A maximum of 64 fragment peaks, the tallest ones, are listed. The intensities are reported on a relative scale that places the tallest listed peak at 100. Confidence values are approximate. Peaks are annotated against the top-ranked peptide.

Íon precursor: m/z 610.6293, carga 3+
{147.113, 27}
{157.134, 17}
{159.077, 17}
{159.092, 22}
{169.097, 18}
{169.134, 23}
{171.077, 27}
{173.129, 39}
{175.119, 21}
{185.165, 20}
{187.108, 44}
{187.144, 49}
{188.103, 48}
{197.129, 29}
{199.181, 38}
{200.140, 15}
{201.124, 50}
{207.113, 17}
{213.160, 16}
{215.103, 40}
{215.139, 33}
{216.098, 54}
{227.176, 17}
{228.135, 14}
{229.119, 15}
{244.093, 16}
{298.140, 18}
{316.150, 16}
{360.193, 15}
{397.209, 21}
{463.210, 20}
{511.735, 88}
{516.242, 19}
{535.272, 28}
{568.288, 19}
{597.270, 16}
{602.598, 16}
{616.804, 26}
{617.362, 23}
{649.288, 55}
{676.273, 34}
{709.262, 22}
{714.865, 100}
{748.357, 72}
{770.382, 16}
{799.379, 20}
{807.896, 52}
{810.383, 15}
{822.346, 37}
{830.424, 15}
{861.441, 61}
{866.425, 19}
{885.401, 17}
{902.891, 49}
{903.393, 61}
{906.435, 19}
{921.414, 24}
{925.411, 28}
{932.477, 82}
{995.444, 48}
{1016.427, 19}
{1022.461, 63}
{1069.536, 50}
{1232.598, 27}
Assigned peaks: immonium W at 159.092, y1 at 175.119, a2 at 188.103, b2 at 216.098, PVY internal at 360.193, y3 at 463.210, y8^2 at 535.272, PVYHA internal at 568.288, y9^2 at 616.804, y4 at 649.288, y11^2 at 714.865, y5 at 748.357, y12-18^2 at 770.382, y13-17^2 at 799.379, y13^2 at 807.896, y6 at 861.441, y7 at 932.477, y8 at 1069.536, y9 at 1232.598
Assignment: NTGEPVYHAIVWQC(cam)R
Est. probability: 99%
Mods: carbamidomethylation on C14; Mass error: -1.0 ppm; Bond coverage: 10 of 14; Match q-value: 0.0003

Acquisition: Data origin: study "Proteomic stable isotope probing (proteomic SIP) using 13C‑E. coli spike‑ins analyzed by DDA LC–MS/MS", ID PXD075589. Conditions of this sample: organism: mouse gut microbiome with Escherichia coli spike-in; material: feces peptides spiked with E. coli peptides; treatment: 13C-labeled E. coli peptide spike-in; dose: 2 atom% 13C. Digestion was done with trypsin. Fragmentation: HCD; instrument: Orbitrap Fusion.